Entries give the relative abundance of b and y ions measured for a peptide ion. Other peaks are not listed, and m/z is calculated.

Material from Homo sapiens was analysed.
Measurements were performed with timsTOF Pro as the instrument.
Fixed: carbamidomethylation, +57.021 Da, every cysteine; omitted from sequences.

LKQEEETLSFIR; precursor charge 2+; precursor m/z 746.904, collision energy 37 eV
[435.271 252] [y3+]
[522.303 702] [y4+]
[628.330 571] [b5+]
[635.388 944] [y5+]
[736.435 845] [y6+]
[865.478 999] [y7+]
[994.520 768] [y8+]
[1123.563 560] [y9+]
[1251.622 472] [y10+]
[1318.689 801] [b11+]
[1379.717 692] [y11+]

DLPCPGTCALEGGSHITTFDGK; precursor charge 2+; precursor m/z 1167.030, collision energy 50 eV
[486.202 694] [b4+]
[668.325 925] [y6+]
[741.324 95] [b7+]
[1005.500 999] [y9+]
[1119.543 473] [y11+]
[1271.539 662] [b12+]
[1592.737 231] [y15+]

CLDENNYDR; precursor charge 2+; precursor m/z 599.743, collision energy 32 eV
[274.122 478] [b2+]
[389.149 549] [b3+]
[567.252 593] [y4+]
[681.295 999] [y5+]
[810.338 494] [y6+]
[909.341 362] [b7+]
[925.365 686] [y7+]
[1038.449 252] [y8+]

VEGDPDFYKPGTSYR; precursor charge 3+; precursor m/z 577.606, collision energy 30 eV
[340.672 441] [y6++]
[486.251 331] [y8++]
[559.785 521] [y9++]
[583.283 254] [y5+]
[617.299 294] [y10++]
[665.825 812] [y11++]
[680.336 999] [y6+]
[723.338 257] [y12++]
[751.849 364] [y13++]
[808.431 388] [y7+]
[816.370 384] [y14++]
[971.495 314] [y8+]
[1118.563 207] [y9+]
[1233.590 117] [y10+]
[1330.643 160] [y11+]

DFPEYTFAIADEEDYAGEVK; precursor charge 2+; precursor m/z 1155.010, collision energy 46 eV
[432.245 739] [y4+]
[489.198 386] [b4+]
[503.282 806] [y5+]
[652.261 848] [b5+]
[666.346 386] [y6+]
[753.309 999] [b6+]
[781.373 495] [y7+]
[900.377 680] [b7+]
[910.415 479] [y8+]
[971.415 688] [b8+]
[1084.499 562] [b9+]
[1154.485 487] [y10+]
[1155.536 479] [b10+]
[1225.522 848] [y11+]
[1338.606 386] [y12+]

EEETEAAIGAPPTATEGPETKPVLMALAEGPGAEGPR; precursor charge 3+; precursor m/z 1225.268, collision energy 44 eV
[618.225 209] [b5+]
[683.347 857] [y7+]
[689.262 682] [b6+]
[760.300 688] [b7+]
[873.384 304] [b8+]
[930.405 371] [b9+]
[1001.442 358] [b10+]
[1337.181 594] [y27++]
[1401.211 446] [y29++]
[1403.197 999] [b28++]
[1701.817 317] [b35++]

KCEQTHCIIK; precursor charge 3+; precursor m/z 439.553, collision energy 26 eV
[260.197 485] [y2+]
[289.133 178] [b2+]
[324.145 24] [b5++]
[335.689 526] [y5++]
[373.281 156] [y3+]
[392.674 490] [b6++]
[418.175 519] [b3+]
[472.689 799] [b7++]
[514.763 355] [y8++]
[529.231 320] [b8++]
[533.312 250] [y4+]
[546.234 240] [b4+]
[585.773 168] [b9++]
[594.779 970] [y9++]
[647.282 596] [b5+]
[670.370 999] [y5+]
[771.418 228] [y6+]
[784.341 874] [b6+]
[899.477 230] [y7+]
[944.371 288] [b7+]
[1028.519 91] [y8+]
[1057.455 149] [b8+]

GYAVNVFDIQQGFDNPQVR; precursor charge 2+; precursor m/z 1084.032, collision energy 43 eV
[274.187 559] [y2+]
[292.129 590] [b3+]
[391.198 818] [b4+]
[402.246 370] [y3+]
[499.299 551] [y4+]
[505.241 779] [b5+]
[604.309 480] [b6+]
[613.342 582] [y5+]
[728.369 220] [y6+]
[751.377 527] [b7+]
[866.404 653] [b8+]
[932.458 787] [y8+]
[979.488 393] [b9+]
[1060.517 456] [y9+]
[1107.547 834] [b10+]
[1188.576 999] [y10+]
[1235.605 378] [b11+]
[1292.627 205] [b12+]
[1301.660 621] [y11+]
[1416.687 362] [y12+]
[1668.765 527] [b15+]

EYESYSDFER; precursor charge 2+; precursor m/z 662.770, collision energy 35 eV
[293.113 858] [b2+]
[451.230 807] [y3+]
[509.188 716] [b4+]
[566.257 691] [y4+]
[653.289 916] [y5+]
[759.283 708] [b6+]
[816.352 999] [y6+]
[903.384 466] [y7+]
[1032.427 949] [y8+]
[1195.490 874] [y9+]

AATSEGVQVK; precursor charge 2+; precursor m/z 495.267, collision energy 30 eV
[246.181 999] [y2+]
[530.330 889] [y5+]
[659.372 307] [y6+]
[746.404 897] [y7+]
[847.452 448] [y8+]
[918.489 637] [y9+]